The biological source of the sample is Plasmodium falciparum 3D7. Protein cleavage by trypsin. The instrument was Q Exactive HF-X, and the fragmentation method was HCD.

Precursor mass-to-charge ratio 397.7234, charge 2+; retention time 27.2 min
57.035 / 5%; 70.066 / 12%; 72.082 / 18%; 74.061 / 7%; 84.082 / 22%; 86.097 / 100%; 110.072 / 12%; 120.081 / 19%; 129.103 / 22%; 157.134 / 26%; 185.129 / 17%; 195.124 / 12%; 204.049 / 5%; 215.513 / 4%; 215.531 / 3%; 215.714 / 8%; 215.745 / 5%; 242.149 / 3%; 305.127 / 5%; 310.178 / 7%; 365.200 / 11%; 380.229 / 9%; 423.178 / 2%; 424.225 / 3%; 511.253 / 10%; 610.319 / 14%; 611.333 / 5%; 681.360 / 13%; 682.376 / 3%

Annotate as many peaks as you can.
y2 +YK at 310.18, y3 +N at 424.23, y4 +S at 511.25, y5 +V at 610.32, y6 +A at 681.36, b2 +LA at 185.13, y1-H2O at 129.10, a2 at 157.13, Imm-V at 72.08, Imm-K-NH3 at 84.08, Imm-L/I at 86.10

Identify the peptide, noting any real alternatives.
LAVSNYK
Match probability: 0.99

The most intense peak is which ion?
m/z 86.097 = Imm-L/I; the immonium ion of leucine or isoleucine.

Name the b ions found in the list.
b2.

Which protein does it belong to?
Choline kinase (PF3D7_1401800, Q8IM71), residues 240 to 246.